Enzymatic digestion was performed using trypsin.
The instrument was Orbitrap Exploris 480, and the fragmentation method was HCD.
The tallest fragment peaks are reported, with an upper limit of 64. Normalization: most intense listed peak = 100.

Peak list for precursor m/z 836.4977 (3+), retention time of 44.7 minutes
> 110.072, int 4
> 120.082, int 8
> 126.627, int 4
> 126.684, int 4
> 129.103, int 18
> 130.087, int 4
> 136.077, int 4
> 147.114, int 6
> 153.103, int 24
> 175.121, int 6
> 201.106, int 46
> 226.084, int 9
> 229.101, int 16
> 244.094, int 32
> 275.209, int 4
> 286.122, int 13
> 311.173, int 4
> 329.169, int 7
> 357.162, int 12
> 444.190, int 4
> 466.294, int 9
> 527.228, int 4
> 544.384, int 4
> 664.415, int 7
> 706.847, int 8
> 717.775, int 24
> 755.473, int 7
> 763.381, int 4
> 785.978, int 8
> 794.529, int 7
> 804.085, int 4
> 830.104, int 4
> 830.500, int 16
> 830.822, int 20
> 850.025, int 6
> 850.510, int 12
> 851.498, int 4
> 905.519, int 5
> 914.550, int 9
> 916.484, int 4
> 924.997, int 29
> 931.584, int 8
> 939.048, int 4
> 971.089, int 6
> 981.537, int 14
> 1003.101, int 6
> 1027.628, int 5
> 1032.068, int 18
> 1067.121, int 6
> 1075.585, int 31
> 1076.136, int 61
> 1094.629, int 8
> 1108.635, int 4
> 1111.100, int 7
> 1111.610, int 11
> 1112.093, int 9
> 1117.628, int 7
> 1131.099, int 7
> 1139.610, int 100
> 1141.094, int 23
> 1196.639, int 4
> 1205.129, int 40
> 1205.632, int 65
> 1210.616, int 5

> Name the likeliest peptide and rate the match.
ENLPLLEKGIENLIHHIGIVKK (prob. 99%)

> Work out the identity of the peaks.
y1 at 147.11 | y2 at 275.21 | y5 at 544.38 | y7 at 794.53 | y8 at 931.58 | y8++ at 466.29 | y14++ at 785.98 | y15++ at 850.03 | y16++ at 914.55 | y17++ at 971.09 | y18++ at 1027.63 | y19+++ at 717.78 | y20+++ at 755.47 | b2 at 244.09 | y1-H2O at 129.10 | y1-NH3 at 130.09 | b2-H2O at 226.08 | b20-NH3++ at 1108.64 | precursor-H2O+++ at 830.50 | precursor-NH3+++ at 830.82 | imm. H at 110.07